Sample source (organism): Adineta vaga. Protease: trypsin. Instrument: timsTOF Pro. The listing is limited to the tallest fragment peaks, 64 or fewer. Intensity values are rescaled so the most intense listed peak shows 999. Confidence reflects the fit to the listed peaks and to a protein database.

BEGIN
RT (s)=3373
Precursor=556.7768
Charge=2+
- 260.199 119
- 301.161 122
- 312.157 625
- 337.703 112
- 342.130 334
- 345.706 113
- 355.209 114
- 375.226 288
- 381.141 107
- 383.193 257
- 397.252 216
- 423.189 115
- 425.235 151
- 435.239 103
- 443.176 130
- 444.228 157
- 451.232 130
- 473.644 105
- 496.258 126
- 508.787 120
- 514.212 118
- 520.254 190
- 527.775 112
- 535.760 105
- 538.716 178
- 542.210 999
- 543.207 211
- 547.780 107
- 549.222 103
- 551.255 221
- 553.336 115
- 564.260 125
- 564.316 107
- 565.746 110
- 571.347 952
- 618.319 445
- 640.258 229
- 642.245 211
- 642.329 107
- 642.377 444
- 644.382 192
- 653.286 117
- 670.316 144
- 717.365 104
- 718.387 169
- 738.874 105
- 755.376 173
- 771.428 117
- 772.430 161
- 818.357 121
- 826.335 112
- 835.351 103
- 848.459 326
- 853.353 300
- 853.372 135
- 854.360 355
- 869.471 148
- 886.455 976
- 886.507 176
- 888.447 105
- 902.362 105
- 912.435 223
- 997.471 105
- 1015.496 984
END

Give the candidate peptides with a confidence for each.
PEDEAPVDIK
Assignment confidence: near certain, 99%
Could also be: none close

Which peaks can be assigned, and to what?
260.199: y2, 312.157: PVD internal, 342.130: b3, 375.226: y3, 383.193: APVD internal, 514.212: a5, 542.210: b5, 547.780: prec-H2O^2+, 553.336: y5-H2O, 571.347: y5, 642.377: y6, 771.428: y7, 835.351: b8-H2O, 853.353: b8, 886.455: y8, 1015.496: y9

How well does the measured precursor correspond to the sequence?
Calculated m/z: 556.7771; error: -0.6 ppm.

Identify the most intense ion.
The m/z 542.210 peak is b5, meaning the first 5 residues (PEDEA), charge 1+.

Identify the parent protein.
Ig-like domain-containing protein (XAT740_LOCUS19647, A0A814QZZ7, Adineta ricciae), residues 4094 to 4103; number of other genes with the same peptide: 1.